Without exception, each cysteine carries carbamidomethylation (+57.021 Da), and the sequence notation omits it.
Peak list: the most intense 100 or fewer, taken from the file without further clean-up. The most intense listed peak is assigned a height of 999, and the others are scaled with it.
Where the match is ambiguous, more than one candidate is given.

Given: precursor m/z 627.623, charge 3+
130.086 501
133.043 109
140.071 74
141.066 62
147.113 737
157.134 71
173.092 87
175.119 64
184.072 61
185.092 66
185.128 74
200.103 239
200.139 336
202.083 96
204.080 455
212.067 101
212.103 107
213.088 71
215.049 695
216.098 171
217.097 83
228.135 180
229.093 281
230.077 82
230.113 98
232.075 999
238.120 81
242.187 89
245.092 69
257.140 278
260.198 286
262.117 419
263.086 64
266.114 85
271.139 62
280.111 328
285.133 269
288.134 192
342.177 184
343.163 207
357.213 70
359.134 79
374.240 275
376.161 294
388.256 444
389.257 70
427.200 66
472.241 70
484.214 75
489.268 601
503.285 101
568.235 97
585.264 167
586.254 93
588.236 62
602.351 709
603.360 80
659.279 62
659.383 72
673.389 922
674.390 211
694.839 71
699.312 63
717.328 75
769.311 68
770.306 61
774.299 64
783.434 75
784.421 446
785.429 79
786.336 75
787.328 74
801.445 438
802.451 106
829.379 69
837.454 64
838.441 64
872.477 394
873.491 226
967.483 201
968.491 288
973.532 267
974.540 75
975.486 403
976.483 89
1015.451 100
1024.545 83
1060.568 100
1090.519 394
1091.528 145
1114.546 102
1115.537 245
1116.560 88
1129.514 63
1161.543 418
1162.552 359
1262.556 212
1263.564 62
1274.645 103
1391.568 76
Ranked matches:
1. ACFNNLADSNDRN(deam)GALK	0.98
Chemical formula: C76H121N25O29S; Calculated mass: 1879.8483 Da; Intensity explained: 32%; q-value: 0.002; From protein: Phosphopentomutase (deoB, A0AB36KEB5); Protein positions: 38-54; Precursor neutral mass: 1879.847 Da; Order taken from the database: A1-C2, F3-N4, S9-D11, G14-A15
Peak labels: 130.086: y1-NH3 | 133.043: Imm-C(cam) | 147.113: y1 | 204.080: a2 | 232.075: b2 | 242.187: y2-H2O | 260.198: y2 | 342.177: internal NNL | 376.161: internal FNN | 388.256: y4 | 389.257: y4 isotope | 503.285: y5 | 659.383: y6 | 694.839: y13^2 | 975.486: y9 | 976.483: y9 isotope | 1090.519: y10 | 1091.528: y10 isotope | 1161.543: y11 | 1162.552: y11 isotope | 1274.645: y12

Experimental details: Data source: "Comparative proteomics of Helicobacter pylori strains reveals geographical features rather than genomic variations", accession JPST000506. The sample: organism: Helicobacter pylori. Protein digestion was performed with trypsin.